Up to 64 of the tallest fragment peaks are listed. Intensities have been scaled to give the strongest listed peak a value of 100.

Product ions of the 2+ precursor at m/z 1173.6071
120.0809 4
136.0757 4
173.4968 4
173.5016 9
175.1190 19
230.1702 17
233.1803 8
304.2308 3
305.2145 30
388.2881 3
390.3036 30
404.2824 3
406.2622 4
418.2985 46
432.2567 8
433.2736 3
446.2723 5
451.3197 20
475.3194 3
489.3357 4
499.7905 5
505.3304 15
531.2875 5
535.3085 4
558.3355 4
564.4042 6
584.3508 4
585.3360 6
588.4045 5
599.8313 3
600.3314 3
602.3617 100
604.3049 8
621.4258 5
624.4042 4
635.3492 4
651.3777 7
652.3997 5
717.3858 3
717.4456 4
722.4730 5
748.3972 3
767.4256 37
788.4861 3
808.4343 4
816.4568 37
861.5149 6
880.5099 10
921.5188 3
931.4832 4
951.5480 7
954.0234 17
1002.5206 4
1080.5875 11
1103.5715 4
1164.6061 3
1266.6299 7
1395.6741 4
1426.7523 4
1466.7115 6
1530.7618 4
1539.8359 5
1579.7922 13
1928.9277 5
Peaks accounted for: 602.3617 [y_6], 418.2985 [b_1], 767.4256 [b_4], 816.4568 [y_8], 390.3036 [a_1], 305.2145 [intact tag], 175.1190 [y_1], 505.3304 [b_2], 1579.7922 [y_15], 1080.5875 [b_7], 880.5099 [b_5], 1266.6299 [y_12], 951.5480 [b_6], 1466.7115 [y_14], 585.3360 [y_6-NH3], 446.2723 [y_4], 652.3997 [b_3], 1928.9277 [y_18], 931.4832 [y_9], 624.4042 [a_3], 1002.5206 [y_10], 1395.6741 [y_13], 1103.5715 [y_11], 136.0757 [imm Y], 1530.7618 [b_11], 584.3508 [y_6-H2O], 120.0809 [imm F], 717.3858 [y_7], 1164.6061 [parent-H2O^2]
Suggested sequence: [TMTpro]-ISFDLAEYTADVDGVGTLR - very strong
Formula: C98[13C]7H165N23[15N]2O35 | Share of listed intensity explained: 68% | From protein: GDP-mannose 4,6 dehydratase (Gmds, F7FFK9) | Species: Rattus norvegicus | Observed mass: 2345.200 Da | Residues the ladder does not order: G14-V15, G16-L18

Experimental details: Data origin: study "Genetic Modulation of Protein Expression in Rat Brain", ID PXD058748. Source species: Rattus norvegicus. Experimental condition: material: whole brain. Proteolytic enzyme: trypsin. Acquisition details: instrument Orbitrap Fusion, fragmentation HCD.